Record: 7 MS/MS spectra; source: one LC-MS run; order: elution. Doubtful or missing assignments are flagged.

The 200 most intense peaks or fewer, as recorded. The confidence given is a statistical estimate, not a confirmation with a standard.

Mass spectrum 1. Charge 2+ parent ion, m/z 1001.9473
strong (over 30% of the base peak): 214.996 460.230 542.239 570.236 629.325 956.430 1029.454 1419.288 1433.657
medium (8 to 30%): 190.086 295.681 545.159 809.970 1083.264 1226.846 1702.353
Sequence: AMETHPDKHPDDPDAQAK
How sure: possible, 60%
Alternatives: none of these [possible, 40%]
Fragment ions: a5 (542.24), b5 (570.24), y6 (629.33), y9 (956.43), b9-H2O (1029.45), y13 (1433.66)

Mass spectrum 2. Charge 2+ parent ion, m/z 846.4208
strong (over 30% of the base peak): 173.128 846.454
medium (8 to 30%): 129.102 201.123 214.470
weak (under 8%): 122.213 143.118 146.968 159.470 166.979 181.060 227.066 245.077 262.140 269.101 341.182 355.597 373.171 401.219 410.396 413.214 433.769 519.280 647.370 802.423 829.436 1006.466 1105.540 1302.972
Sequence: TVESGIVEDDKKEDK
How sure: probable, 90%
Alternatives: none found
Fragment ions: y1-H2O (129.10), a2 (173.13), b2 (201.12), internal ED-H2O (227.07), internal ED (245.08), y2 (262.14), y3-H2O (373.17), y4 (519.28), y5 (647.37), y8 (1006.47), y9 (1105.54)

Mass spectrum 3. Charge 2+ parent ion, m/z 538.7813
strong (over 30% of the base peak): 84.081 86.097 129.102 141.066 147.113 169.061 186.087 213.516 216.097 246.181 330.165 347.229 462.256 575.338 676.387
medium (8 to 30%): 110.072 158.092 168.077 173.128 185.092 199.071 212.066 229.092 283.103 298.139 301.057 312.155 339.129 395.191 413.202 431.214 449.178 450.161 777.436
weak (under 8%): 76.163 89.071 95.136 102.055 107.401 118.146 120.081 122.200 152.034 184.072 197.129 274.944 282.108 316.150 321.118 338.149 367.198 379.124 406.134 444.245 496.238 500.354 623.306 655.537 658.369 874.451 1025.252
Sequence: ANNTTIDTVK
How sure: confident, 99%
Alternatives: none found
Fragment ions: K-NH3 immonium (84.08), L/I immonium (86.10), y1-H2O (129.10), y1 (147.11), a2 (158.09), b2-H2O (168.08), b2-NH3 (169.06), b2 (186.09), internal NT (216.10), internal NN (229.09), y2 (246.18), b3-NH3 (283.10), internal DTV-H2O (298.14), internal TID-H2O (312.16), internal DTV (316.15), internal TID (330.17), y3 (347.23), internal TTID (431.21), y4-H2O (444.25), y4 (462.26), y5 (575.34), y6 (676.39), y7 (777.44), y8-NH3 (874.45)

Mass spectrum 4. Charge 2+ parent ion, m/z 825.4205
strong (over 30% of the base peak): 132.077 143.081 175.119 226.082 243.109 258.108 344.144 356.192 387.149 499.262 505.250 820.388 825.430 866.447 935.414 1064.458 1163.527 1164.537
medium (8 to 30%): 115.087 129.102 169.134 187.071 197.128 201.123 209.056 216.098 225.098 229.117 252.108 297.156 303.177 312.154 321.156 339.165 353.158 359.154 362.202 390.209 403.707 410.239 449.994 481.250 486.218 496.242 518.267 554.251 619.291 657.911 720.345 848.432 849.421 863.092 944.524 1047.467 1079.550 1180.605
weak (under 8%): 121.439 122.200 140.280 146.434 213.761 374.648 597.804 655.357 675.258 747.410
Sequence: NQLNTGGVPNGVHNTK
How sure: confident, 99%
Alternatives: none found
Fragment ions: y1-H2O (129.10), internal TGG (216.10), b2-H2O (225.10), b2-NH3 (226.08), b2 (243.11), b3-NH3 (339.17), internal HNT (353.16), b3 (356.19), y3 (362.20), y4-H2O (481.25), y4 (499.26), internal PNGVH (505.25), b5-NH3 (554.25), internal PNGVHN (619.29), y6 (655.36), y8-H2O (848.43), y8-NH3 (849.42), y8 (866.45), y11 (1079.55), y12 (1180.61)

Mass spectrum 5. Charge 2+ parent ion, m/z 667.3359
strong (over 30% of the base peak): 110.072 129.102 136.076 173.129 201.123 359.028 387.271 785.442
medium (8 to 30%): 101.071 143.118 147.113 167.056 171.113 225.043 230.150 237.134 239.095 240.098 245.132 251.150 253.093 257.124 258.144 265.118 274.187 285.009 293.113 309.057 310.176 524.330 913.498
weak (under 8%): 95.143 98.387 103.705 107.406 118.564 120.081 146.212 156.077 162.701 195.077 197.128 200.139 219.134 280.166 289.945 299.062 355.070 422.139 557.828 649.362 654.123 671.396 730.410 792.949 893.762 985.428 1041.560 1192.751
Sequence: YEQQNFHLVR
How sure: confident, 99%
Alternatives: none found
Fragment ions: Q immonium (101.07), H immonium (110.07), F immonium (120.08), Y immonium (136.08), a2 (265.12), y2 (274.19), b2 (293.11), y3 (387.27), y4 (524.33), y5 (671.40), y6 (785.44), y7 (913.50), y8 (1041.56)

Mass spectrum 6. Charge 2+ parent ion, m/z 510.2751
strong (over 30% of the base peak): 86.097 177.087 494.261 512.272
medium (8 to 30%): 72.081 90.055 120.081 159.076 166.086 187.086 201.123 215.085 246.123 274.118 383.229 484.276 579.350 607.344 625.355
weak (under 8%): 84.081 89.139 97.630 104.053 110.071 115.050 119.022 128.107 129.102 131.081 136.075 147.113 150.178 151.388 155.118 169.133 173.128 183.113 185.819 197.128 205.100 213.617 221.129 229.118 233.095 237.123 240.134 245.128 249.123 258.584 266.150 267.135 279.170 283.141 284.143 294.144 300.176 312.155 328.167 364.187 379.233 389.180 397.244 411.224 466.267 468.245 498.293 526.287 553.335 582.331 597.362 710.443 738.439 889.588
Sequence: LDPSLVM[+15.9949]TK
How sure: probable, 95%
Alternatives: none found
Fragment ions: V immonium (72.08), K-NH3 immonium (84.08), L/I immonium (86.10), M immonium (104.05), y1-H2O (129.10), y1 (147.11), a2 (201.12), b2 (229.12), internal PSLV (397.24), y4 (494.26), a5 (498.29), b5 (526.29), a6 (597.36), y5 (607.34), b6 (625.36)

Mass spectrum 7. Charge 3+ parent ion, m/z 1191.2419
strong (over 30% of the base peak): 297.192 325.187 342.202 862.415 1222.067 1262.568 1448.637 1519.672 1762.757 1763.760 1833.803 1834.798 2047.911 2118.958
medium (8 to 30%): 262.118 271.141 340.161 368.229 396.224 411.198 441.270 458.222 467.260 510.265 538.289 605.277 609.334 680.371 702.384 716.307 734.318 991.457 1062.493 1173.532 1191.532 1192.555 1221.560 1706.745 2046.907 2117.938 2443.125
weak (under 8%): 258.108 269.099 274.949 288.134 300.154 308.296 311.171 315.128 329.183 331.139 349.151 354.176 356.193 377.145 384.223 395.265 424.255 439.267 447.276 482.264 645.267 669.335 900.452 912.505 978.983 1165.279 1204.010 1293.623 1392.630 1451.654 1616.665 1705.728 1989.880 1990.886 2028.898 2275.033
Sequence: DLLVNFSAGAAAPAGVAGGVAGGEAGEAEAEKEEEEAK
How sure: probable, 90%
Alternatives: none found
Fragment ions: internal GEA (258.11), internal NF (262.12), internal AGAA (271.14), internal AAAP (311.17), internal AGGE (315.13), internal PAGV (325.19), y3-H2O (329.18), internal NFS-H2O (331.14), b3 (342.20), internal NFS (349.15), internal PAGVA (396.22), b4 (441.27), y4-H2O (458.22), b5-NH3 (538.29), y5 (605.28), b6 (702.38), y6-H2O (716.31), y6 (734.32), y7 (862.42), b9-NH3 (900.45), y8 (991.46), y9 (1062.49), y10-H2O (1173.53), y26^2 (1221.56), y11 (1262.57), y13 (1448.64), y14 (1519.67), y16 (1705.73), y16+i (1706.75), y17 (1762.76), y17+i (1763.76), y18 (1833.80), y18+i (1834.80), y20 (1989.88), y20+i (1990.89), y21-H2O (2028.90), y21 (2046.91), y21+i (2047.91), y22 (2117.94), y22+i (2118.96)

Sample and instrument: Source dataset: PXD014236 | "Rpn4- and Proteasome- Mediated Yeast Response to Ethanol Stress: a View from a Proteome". Sample species: Saccharomyces cerevisiae. Sample conditions: medium: YPD. The protein sample was treated with trypsin for digestion. Spectra were acquired on Q Exactive HF.